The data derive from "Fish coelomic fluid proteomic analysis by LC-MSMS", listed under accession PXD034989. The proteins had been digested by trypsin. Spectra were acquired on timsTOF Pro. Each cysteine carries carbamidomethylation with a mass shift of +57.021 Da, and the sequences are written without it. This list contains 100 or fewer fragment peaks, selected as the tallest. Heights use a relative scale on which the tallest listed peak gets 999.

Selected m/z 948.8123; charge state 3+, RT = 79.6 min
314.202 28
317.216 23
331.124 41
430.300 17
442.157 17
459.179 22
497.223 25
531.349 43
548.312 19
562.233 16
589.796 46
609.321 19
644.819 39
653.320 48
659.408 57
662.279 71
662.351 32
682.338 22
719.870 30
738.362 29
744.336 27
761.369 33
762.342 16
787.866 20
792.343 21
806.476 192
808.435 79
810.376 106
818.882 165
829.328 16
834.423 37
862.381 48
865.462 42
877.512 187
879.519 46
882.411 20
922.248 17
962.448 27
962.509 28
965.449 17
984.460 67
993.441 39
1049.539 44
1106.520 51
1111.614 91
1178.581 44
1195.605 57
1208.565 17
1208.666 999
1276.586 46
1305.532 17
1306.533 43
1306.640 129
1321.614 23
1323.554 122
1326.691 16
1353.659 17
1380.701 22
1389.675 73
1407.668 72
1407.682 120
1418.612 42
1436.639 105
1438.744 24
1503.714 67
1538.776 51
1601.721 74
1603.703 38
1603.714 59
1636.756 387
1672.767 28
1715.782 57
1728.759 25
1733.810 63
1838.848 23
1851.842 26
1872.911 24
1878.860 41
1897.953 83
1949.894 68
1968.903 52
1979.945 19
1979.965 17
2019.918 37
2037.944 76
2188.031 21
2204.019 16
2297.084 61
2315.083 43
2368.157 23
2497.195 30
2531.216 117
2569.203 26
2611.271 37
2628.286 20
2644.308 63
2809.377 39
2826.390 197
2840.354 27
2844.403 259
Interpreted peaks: [(317.216, "y3 +GLK"), (430.300, "y4 +L"), (531.349, "y5 +T"), (659.408, "y6 +Q"), (806.476, "y7 +F"), (877.512, "y8 +A"), (1111.614, "y10 +YA"), (1208.666, "y11 +P"), (662.351, "y12^2 +D"), (1538.776, "y14 +TN"), (1979.965, "y18"), (2531.216, "y23"), (2644.308, "y24 +I"), (808.435, "b7"), (865.462, "b8 +G"), (962.509, "b9 +P"), (1049.539, "b10 +S"), (1178.581, "b11 +E"), (589.796, "b11^2"), (1306.640, "b12 +Q"), (1407.682, "b13 +T"), (761.369, "b14^2 +N"), (1636.756, "b15 +D"), (818.882, "b15^2"), (1733.810, "b16 +P"), (984.460, "b18^2 +YA"), (644.819, "b12-18^2"), (1389.675, "b13-18"), (1503.714, "b14-18"), (810.376, "b15-17^2"), (1878.860, "b17-18"), (1949.894, "b18-18"), (2844.403, "p"), (331.124, "internal-TND"), (459.179, "internal-QTND")]
Putative IDs:
1. SIIPHPYGPSEQTNDPYAAFQTLGLK - 99%
Elemental formula: C130H194N32O40; Precursor error: +0.7 ppm; Intensity explained: 61%; Cleavages seen: 18 of 25; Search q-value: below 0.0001; Observed mass: 2843.415 Da